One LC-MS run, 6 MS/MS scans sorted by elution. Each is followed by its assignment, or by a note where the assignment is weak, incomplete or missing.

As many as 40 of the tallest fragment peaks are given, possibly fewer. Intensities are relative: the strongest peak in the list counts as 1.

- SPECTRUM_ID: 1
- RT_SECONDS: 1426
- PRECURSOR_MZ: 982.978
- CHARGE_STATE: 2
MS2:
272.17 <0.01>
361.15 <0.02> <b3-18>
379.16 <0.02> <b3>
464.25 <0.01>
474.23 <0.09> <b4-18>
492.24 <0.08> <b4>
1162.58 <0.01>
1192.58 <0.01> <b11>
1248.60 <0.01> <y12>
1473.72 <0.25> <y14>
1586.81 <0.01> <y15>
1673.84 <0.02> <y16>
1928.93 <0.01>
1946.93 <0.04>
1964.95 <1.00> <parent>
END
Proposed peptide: YQSIPQSTTSVVEDGTPR
Posterior probability: 90%
Not ruled out: -
Mods: none; Formula: C83H133N23O32; Monoisotopic mass: 1963.9487 Da; Share of listed intensity explained: 95%; Bonds covered: 5 of 17; Termini: one end was not made by the enzyme

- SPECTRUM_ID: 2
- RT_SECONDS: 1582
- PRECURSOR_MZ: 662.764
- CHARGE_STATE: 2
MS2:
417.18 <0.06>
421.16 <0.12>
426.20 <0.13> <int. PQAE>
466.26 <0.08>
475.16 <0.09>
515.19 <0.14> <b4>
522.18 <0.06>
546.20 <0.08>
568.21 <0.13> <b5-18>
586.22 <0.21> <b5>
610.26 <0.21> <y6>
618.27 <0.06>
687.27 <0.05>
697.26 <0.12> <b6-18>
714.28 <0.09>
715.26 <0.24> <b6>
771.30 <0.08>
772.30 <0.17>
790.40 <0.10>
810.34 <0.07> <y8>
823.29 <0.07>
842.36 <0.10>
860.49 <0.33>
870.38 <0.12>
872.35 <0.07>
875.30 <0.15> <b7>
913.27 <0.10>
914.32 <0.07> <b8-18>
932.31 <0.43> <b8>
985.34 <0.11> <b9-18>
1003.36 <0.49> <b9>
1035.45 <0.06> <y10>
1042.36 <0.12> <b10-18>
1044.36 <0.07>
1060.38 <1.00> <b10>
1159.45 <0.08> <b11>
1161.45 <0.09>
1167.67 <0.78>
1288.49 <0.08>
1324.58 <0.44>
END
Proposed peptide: EC[Carbamidomethyl]PQAEC[Carbamidomethyl]GAGVF
Posterior probability: 99%
Not ruled out: -
Mods: carbamidomethylation on C2 and carbamidomethylation on C7; Formula: C54H81N15O20S2; Monoisotopic mass: 1323.5224 Da; Share of listed intensity explained: 53%; Bonds covered: 9 of 11; Termini: one end was not made by the enzyme

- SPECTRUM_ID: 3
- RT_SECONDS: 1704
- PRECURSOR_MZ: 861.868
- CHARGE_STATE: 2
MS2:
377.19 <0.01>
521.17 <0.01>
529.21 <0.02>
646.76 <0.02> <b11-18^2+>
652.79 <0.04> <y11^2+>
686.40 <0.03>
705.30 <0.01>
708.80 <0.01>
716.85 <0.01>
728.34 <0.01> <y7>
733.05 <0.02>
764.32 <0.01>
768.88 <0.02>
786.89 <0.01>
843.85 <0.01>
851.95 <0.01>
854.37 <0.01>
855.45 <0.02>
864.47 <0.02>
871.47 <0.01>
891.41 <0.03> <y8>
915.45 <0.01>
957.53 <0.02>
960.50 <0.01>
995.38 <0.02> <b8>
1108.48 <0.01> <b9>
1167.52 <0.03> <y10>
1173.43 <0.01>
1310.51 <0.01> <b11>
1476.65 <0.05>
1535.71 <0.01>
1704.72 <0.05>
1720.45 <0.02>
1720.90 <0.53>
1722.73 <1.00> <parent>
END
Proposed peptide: GETMHFEYISDAVSH
Posterior probability: 85%
Not ruled out: -
Mods: none; Formula: C75H107N19O26S; Monoisotopic mass: 1721.7355 Da; Share of listed intensity explained: 54%; Bonds covered: 6 of 14; Termini: one end was not made by the enzyme

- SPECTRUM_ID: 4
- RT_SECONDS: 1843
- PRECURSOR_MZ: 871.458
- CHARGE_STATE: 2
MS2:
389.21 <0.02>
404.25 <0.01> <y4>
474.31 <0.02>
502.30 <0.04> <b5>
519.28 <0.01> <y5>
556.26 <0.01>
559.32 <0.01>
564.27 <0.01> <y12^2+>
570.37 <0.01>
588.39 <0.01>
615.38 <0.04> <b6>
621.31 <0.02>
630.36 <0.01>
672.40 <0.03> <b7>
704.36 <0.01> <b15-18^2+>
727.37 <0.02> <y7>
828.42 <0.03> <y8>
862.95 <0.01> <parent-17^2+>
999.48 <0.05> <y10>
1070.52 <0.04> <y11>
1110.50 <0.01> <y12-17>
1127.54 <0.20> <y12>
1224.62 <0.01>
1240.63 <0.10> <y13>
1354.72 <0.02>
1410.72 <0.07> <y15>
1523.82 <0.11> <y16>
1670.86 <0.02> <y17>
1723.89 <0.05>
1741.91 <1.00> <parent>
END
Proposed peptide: AFLGLLGAGNTHADSIGK
Posterior probability: 99%
Not ruled out: -
Mods: none; Formula: C77H124N22O24; Monoisotopic mass: 1740.9159 Da; Share of listed intensity explained: 90%; Bonds covered: 11 of 17; Termini: one end was not made by the enzyme

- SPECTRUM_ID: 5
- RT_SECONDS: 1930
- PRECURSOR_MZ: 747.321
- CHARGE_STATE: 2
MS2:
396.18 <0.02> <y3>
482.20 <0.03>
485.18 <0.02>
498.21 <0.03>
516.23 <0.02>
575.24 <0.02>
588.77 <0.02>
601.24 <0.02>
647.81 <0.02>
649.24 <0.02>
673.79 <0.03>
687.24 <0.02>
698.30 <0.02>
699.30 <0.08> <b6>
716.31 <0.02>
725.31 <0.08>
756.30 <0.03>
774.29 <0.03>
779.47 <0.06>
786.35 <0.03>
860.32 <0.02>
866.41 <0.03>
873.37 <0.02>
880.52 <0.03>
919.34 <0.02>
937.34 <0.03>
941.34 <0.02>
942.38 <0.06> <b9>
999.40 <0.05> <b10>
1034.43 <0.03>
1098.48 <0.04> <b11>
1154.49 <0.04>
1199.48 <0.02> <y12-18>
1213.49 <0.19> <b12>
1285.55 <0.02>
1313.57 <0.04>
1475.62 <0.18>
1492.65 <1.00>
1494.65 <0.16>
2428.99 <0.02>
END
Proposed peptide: YLYSGDGGEGVDVY
Posterior probability: 90%
Not ruled out: -
Mods: none; Formula: C67H92N14O25; Monoisotopic mass: 1492.6358 Da; Share of listed intensity explained: 18%; Bonds covered: 5 of 13; Termini: one end was not made by the enzyme

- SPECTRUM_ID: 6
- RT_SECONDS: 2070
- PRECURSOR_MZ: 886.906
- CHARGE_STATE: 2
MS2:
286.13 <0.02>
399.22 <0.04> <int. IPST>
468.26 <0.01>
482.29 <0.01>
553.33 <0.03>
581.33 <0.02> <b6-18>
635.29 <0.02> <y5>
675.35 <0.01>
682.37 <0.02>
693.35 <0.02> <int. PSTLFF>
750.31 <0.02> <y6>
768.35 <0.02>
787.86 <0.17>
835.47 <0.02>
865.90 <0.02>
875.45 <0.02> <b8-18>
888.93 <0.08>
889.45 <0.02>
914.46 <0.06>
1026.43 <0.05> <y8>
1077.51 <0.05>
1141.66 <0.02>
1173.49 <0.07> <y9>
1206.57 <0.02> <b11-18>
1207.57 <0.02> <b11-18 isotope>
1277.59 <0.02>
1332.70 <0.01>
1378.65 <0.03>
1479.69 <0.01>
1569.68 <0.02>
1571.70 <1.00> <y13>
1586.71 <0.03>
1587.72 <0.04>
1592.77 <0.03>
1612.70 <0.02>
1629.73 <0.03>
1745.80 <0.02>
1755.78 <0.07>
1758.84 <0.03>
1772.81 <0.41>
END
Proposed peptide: SIPSTLFFEDSQNMR with an M+1 precursor
Posterior probability: 65%
Not ruled out: -

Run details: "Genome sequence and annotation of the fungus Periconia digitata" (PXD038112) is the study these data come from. The sample was prepared from Periconia digitata. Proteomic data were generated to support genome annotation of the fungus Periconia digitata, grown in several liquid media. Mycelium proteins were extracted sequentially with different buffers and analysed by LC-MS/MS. Recorded for this sample: strain: Y3 (CNCM I-4278); material: mycelium. The proteins underwent trypsin digestion. Recorded on timsTOF Pro.